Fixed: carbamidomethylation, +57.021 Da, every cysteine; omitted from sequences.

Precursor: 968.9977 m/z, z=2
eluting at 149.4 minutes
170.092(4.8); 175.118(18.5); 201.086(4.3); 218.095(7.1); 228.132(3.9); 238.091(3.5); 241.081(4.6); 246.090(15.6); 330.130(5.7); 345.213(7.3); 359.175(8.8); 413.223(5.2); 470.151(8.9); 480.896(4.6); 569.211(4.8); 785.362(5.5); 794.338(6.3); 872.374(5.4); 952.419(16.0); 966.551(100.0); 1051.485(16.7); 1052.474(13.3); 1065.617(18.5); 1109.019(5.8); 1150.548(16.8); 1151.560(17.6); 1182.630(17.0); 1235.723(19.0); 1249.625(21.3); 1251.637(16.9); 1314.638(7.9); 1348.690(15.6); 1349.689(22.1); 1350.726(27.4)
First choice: EAEEQDGLVPMILVTHR (highly likely)
Calculated monoisotopic mass: 1935.9724 Da; Cleavages seen: 7 of 16; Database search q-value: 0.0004; Source protein: Homoserine dehydrogenase (hom, P29365); Location: 386-402; Residues the ladder does not order: E1-A2, E4-D6, G7-L8, P10-V14, T15-H16
Annotation: y(1) (175.12), b(2) (201.09), b(3) (330.13), y(3) (413.22), b(5)-H2O (569.21), y(8) (966.55), y(9) (1065.62), y(11) (1235.72)
Probably mixed in: EAGDDVVVVVSAMSGETNR (2+, m/z 967.96): b(8) (785.36), y(7) (794.34), y(10) (1051.49), y(11) (1150.55), y(13) (1348.69)

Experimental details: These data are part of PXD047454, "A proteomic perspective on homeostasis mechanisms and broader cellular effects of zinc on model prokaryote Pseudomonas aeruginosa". The sample under study is from Pseudomonas aeruginosa PAO1. Conditions of this sample: material: cells; medium: M9 minimal medium; time: 16 h (mid-log phase). The enzyme used for digestion was trypsin. For these measurements the instrument was Q Exactive.